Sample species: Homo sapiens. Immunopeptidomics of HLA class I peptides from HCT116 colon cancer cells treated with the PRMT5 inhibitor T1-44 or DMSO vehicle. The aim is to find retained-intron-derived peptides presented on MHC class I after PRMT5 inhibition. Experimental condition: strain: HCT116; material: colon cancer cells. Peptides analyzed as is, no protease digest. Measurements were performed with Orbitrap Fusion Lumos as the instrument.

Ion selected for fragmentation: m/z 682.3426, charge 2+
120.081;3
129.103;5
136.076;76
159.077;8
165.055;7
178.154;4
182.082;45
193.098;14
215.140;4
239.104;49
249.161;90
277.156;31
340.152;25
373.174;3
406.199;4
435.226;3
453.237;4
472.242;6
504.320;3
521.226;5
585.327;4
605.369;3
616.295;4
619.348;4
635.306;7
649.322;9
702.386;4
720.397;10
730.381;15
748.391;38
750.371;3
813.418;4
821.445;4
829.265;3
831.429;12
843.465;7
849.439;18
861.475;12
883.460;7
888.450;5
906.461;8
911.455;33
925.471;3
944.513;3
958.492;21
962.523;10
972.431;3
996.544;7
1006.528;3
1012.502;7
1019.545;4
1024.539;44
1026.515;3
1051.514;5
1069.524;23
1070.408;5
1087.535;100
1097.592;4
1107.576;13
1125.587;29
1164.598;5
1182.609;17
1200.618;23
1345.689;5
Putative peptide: YLEDKVYLTGY
Chance of being right: 0.99
Elemental formula: C65H94N12O20
Calculated monoisotopic mass: 1362.6707 Da
Precursor mass error: -0.1 ppm
Explained intensity: 81%
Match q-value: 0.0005
Protein match: Eukaryotic translation elongation factor 1 epsilon-1 (EEF1E1, O43324)
Protein positions: 101-111
Protein's organism: Homo sapiens
Peak assignments:
182.082: y1
239.104: y2
340.152: y3
453.237: y4
616.295: y5
843.465: y7
958.492: y8
1087.535: y9
1200.618: y10
277.156: b2
406.199: b3
521.226: b4
649.322: b5
748.391: b6
911.455: b7
1024.539: b8
1125.587: b9
1182.609: b10
435.226: y4-H2O
1069.524: y9-H2O
730.381: b6-H2O
1006.528: b8-H2O
1107.576: b9-H2O
1164.598: b10-H2O
249.161: a2
720.397: a6
883.460: a7
996.544: a8
1097.592: a9
159.077: int(TG)
215.140: int(LT)
373.174: int(EDK)
472.242: int(EDKV)
504.320: int(KVYL)
136.076: immonium Y